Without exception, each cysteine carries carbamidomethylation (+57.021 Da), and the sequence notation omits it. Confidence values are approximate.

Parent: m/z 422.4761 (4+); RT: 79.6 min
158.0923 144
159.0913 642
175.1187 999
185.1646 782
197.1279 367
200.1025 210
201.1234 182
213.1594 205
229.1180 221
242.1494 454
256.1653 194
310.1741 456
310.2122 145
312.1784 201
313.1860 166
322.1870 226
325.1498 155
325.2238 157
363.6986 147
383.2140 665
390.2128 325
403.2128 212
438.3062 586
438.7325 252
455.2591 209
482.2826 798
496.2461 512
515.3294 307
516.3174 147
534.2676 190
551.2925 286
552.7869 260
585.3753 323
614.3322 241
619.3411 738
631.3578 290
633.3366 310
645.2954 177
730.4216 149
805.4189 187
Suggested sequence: AALQAQIDAWHVAHR, secure, 99%
PTMs: none
Formula: C75H115N25O20
Calculated monoisotopic mass: 1685.8750 Da
Error: +0.2 ppm
Matched intensity: 58%
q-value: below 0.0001
From protein: Malate synthase G (glcB, Q5LPK9)
Protein positions: 58-72
Organism: Ruegeria pomeroyi
Observed mass: 1685.875 Da
What each peak is:
y1: 175.1187
y4: 482.2826
y5: 619.3411
y3: 383.2140
imm W: 159.0913
y8^2: 496.2461
y5^2: 310.1741
int LQ: 242.1494
y9^2: 552.7869
y7^2: 438.7325
int ID: 229.1180
y6^2: 403.2128
int QA: 200.1025
b5: 455.2591
y2: 312.1784
b3: 256.1653
y6: 805.4189
int ID-CO: 201.1234
int ALQ: 313.1860
y1-NH3: 158.0923
Looks chimeric with: KPVLFEQTFR, charge 3, m/z 422.24; its peaks: y2 322.1870, b3 325.2238, b4 438.3062, y4 551.2925, b5 585.3753

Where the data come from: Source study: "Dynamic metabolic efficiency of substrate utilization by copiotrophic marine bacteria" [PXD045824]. Organisms in this study: Alteromonas macleodii and Ruegeria pomeroyi DSS-3. Sample details: strain: DSS-3; material: cells; medium: acetate. Cleavage enzyme: trypsin. MS/MS acquired on Orbitrap Fusion.